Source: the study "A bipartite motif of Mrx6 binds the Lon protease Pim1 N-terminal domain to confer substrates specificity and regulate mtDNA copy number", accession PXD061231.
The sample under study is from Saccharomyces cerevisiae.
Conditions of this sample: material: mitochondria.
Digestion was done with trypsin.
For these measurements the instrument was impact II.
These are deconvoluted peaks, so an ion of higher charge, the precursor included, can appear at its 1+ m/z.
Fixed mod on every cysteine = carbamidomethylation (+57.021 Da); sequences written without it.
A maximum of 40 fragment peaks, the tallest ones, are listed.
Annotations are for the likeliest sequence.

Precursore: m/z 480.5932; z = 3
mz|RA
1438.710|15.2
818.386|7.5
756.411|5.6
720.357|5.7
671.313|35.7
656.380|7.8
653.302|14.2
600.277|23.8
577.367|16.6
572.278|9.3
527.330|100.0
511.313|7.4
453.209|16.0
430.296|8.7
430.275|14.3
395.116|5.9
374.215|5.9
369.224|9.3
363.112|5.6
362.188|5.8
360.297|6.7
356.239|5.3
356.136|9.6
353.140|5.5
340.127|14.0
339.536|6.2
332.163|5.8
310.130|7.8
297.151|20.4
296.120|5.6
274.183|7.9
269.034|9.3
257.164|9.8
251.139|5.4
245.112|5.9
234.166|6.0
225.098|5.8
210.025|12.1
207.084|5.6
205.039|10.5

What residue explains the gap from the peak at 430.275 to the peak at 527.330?
The spacing comes out at 97.055. That corresponds to proline (P), residue mass 97.053.

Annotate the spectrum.
y2 +VR (274.183); y4 +GV (430.275); y5 +P (527.330); y6 +E (656.380); b3 +DHS (340.127); b4 +I (453.209); b5 +F (600.277); b6 +A (671.313); y2-NH3 (257.164); b6-H2O (653.302); a2 (225.098); a5 (572.278)

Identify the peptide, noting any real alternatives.
DHSIFALEPGVVR [99%]

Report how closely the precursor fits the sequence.
The error is +0.6 ppm, given a calculated m/z of 480.5929.

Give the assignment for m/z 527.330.
The ion y5 accounts for m/z 527.330: the last 5 residues (PGVVR), charge 1+.

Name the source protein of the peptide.
Large ribosomal subunit protein bL27m (MRP7, P12687), residues 82 to 94.

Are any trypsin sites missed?
It has none.